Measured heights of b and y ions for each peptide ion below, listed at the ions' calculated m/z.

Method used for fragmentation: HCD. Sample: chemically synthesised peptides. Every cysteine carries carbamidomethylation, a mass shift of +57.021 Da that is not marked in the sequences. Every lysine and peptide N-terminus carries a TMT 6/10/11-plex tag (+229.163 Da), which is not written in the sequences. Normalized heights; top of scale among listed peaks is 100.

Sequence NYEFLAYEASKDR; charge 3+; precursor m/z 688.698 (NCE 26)
175.119 / 100% "y1"
290.146 / 3% "y2"
344.213 / 12% "b1"
367.722 / 6% "y4 2+"
403.240 / 84% "y5 2+"
467.761 / 5% "y6 2+"
507.276 / 4% "b2"
549.293 / 8% "y7 2+"
584.812 / 9% "y8 2+"
636.319 / 16% "b3"
641.354 / 6% "y9 2+"
714.888 / 23% "y10 2+"
734.436 / 4% "y4"
779.409 / 5% "y11 2+"
783.387 / 17% "b4"
805.473 / 5% "y5"
860.941 / 12% "y12 2+"
887.974 / 4% "b11 2+"
896.472 / 11% "b5"
934.516 / 4% "y6"
945.488 / 94% "b12 2+"
967.509 / 16% "b6"
1259.615 / 8% "b8"

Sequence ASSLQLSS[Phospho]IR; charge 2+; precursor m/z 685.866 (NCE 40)
175.119 / 100% "y1"
288.203 / 48% "y2"
301.207 / 38% "b1"
388.239 / 24% "b2"
392.192 / 7% "y6 2+"
475.271 / 54% "b3"
588.355 / 63% "b4"
716.414 / 93% "b5"
829.498 / 24% "b6"
916.530 / 5% "b7"

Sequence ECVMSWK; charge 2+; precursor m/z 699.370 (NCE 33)
359.213 / 86% "b1"
376.276 / 100% "y1"
519.243 / 70% "b2"
562.355 / 56% "y2"
618.312 / 73% "b3"
649.387 / 85% "y3"
749.352 / 65% "b4"
780.428 / 72% "y4"
836.384 / 60% "b5"
879.496 / 28% "y5"
1022.464 / 17% "b6"
1039.527 / 47% "y6"